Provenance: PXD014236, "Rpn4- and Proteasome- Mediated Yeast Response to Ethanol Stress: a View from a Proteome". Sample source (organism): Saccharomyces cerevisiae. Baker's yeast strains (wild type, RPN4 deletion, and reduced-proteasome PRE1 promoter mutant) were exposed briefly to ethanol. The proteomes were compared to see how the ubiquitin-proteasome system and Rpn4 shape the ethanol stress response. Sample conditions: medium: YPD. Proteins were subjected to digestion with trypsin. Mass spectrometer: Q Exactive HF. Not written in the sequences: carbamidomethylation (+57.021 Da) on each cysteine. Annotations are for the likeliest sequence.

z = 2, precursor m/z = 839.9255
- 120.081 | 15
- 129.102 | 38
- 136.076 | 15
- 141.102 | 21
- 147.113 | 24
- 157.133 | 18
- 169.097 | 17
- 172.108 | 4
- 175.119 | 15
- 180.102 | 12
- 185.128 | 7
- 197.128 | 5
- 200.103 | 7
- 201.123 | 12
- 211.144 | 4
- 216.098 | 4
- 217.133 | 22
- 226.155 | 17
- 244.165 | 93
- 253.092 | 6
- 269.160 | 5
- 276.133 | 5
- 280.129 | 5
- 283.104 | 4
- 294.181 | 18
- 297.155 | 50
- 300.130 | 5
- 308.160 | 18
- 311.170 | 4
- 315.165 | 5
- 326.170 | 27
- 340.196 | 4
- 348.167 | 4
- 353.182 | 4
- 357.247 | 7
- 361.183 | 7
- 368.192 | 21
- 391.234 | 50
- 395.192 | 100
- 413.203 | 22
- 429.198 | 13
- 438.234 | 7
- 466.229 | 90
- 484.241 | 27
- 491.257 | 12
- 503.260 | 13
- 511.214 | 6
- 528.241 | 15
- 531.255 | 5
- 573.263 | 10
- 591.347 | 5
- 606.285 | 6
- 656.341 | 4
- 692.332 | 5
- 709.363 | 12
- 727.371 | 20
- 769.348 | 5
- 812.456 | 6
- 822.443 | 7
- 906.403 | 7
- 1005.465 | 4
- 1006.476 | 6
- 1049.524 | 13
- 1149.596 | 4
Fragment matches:
* 147.113 = y1 +K
* 294.181 = y2 +F
* 391.234 = y3 +P
* 591.347 = y5 +SL
* 1049.524 = y9
* 169.097 = b2 +PA
* 297.155 = b3 +Q
* 368.192 = b4 +A
* 531.255 = b5 +Y
* 129.102 = y1-H2O
* 280.129 = b3-NH3
* 141.102 = a2
* 269.160 = a3
* 340.196 = a4
* 503.260 = a5
* 315.165 = int(VSQ)
* 413.203 = int(DSLP)
* 120.081 = immonium F
* 136.076 = immonium Y
Possible peptides:
1. PAQAYVSQQDSLPFK | 0.99
Modifications: none
Molecular formula: C76H115N19O24
Theoretical neutral mass: 1677.8362 Da
Error: +0.1 ppm
Share of listed intensity explained: 34%
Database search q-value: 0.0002